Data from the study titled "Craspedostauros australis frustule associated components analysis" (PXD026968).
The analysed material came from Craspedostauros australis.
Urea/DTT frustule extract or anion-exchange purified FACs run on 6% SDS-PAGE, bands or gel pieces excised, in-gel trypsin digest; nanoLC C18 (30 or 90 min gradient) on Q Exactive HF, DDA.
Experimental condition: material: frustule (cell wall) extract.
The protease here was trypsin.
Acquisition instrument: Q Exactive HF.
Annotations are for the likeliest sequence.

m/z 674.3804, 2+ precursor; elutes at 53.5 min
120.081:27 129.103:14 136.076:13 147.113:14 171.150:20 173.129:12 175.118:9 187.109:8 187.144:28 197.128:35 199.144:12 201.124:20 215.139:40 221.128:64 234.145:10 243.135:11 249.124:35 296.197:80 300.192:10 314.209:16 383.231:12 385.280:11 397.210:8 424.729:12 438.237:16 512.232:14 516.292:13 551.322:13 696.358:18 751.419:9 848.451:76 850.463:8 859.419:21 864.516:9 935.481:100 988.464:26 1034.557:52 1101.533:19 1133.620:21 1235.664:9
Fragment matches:
120.08 imm(F)
129.10 y1-H2O
147.11 y1
171.15 internal VV-CO
173.13 internal TV-CO
187.11 internal VS
187.14 a2
197.13 b2-H2O
199.14 internal VV
201.12 internal TV
215.14 b2
234.15 y2
243.14 internal EL
296.20 b3-H2O
300.19 internal TVV
314.21 b3
383.23 internal VVSP
424.73 y8++
438.24 y4
551.32 y5
848.45 y8
935.48 y9
1034.56 y10
1133.62 y11
Call: LTVVSPAELGFSK
Confidence in the match: 99%
Mods: none | Formula: C62H102N14O19 | Calculated mass: 1346.7446 Da | Precursor error: +1.2 ppm | Bond coverage: 8 of 12 | Precursor neutral mass: 1346.746 Da | Order not shown by the fragments: L1-T2, P6-E8, G10-F11